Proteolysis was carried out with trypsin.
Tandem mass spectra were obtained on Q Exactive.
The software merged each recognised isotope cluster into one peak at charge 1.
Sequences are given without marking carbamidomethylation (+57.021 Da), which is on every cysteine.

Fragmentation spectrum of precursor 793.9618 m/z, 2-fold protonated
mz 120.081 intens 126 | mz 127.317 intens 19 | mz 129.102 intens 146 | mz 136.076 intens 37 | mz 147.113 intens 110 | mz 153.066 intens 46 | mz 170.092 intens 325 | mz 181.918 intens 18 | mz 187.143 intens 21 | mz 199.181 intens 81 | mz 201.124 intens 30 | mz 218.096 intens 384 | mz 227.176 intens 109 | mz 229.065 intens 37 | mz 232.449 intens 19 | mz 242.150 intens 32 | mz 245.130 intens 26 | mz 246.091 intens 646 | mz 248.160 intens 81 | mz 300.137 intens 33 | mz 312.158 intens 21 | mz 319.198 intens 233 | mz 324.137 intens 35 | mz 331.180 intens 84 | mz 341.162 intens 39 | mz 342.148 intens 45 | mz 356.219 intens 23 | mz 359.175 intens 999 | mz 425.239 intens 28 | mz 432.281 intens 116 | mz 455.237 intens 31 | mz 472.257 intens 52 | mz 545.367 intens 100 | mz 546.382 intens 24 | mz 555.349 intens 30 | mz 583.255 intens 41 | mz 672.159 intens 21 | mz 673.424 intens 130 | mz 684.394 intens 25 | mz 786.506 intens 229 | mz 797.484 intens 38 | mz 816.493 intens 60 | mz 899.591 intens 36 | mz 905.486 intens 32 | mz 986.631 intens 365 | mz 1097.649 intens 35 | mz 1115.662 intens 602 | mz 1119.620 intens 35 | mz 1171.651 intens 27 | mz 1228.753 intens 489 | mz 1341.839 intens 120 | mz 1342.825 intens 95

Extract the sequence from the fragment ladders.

In neutral form, the 2+ precursor at m/z 793.9618 has a mass of 1585.909 Da.

The y ladder begins at 19.018 (water plus a proton) and is read from the C-terminus:
y1 147.113: +128.095 = K
y2 248.160: +101.047 = T
y3 319.198: +71.038 = A
y4 432.281: +113.083 = L/I
y5 545.367: +113.086 = L/I
y6 673.424: +128.057 = Q
y7 786.506: +113.082 = L/I
y8 899.591: +113.085 = L/I
y9 986.631: +87.040 = S
y10 1115.662: +129.031 = E
y11 1228.753: +113.091 = L/I
y12 1341.839: +113.086 = L/I
MH+ exceeds the last y ion by 245.08, corresponding to possibly M + N (order not shown)

Beginning at a proton (1.007), read the b ions from the N-terminus:
b2 246.091: +245.084 = possibly M + N (order not shown)
b3 359.175: +113.084 = L/I
b4 472.257: +113.082 = L/I

Reading, N- to C-terminus: [245.084 Da]LLESLLQLLATK (unresolved stretches are given as masses). Any L could be I.

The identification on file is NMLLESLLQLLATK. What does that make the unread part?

- NM: calculated 245.083, observed 245.084
Total: 1585.911 Da calculated, 1585.909 Da from the precursor.

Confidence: near certain
Identified fragments:
129.102 → y(1)-H2O
147.113 → y(1)
199.181 → internal LL-CO
201.124 → internal SL
218.096 → a(2)
227.176 → internal LL
229.065 → b(2)-NH3
242.150 → internal LQ
245.130 → internal ML
246.091 → b(2)
248.160 → y(2)
319.198 → y(3)
331.180 → a(3)
341.162 → b(3)-H2O
342.148 → b(3)-NH3
356.219 → internal LLE
359.175 → b(3)
432.281 → y(4)
455.237 → b(4)-NH3
472.257 → b(4)
545.367 → y(5)
673.424 → y(6)
786.506 → y(7)
899.591 → y(8)
986.631 → y(9)
1097.649 → y(10)-H2O
1115.662 → y(10)
1228.753 → y(11)
1341.839 → y(12)